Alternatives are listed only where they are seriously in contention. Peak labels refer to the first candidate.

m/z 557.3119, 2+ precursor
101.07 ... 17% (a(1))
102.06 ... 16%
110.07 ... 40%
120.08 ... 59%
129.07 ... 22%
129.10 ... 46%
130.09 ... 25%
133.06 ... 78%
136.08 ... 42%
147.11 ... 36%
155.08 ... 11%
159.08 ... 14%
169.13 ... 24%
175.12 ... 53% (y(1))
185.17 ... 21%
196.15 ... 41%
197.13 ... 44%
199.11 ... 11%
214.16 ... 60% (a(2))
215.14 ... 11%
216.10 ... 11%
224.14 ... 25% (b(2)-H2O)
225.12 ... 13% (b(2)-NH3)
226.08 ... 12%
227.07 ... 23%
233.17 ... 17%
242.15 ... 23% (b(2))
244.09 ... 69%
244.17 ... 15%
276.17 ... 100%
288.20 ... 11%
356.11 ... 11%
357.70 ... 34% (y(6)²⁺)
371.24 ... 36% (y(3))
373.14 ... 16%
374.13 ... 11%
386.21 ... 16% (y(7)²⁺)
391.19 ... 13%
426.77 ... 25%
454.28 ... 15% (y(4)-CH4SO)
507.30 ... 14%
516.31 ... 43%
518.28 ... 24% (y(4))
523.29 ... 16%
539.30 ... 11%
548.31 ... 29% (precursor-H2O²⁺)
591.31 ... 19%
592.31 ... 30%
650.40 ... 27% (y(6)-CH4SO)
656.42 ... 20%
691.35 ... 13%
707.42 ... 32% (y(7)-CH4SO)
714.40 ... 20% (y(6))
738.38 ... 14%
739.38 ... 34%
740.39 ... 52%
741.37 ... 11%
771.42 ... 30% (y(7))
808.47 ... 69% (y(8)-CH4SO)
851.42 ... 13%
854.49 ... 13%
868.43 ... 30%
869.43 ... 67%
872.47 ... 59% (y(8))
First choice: QLTGPVM[Oxidation]PVR
Conf.: very strong, 99%
Lower-ranked matches: -
Calculated monoisotopic mass: 1112.6012 Da
Bonds covered: 6 of 9
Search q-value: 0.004
From protein: Large ribosomal subunit protein eL13 (RPL13, P26373)
Residues: 149-158

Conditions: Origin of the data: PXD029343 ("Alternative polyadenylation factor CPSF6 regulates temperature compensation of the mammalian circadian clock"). Biological source: Homo sapiens. Experimental condition: strain: U-2 OS; material: cells. The digestion used trypsin. Peptides were fragmented with HCD and the spectra were recorded on Q Exactive HF.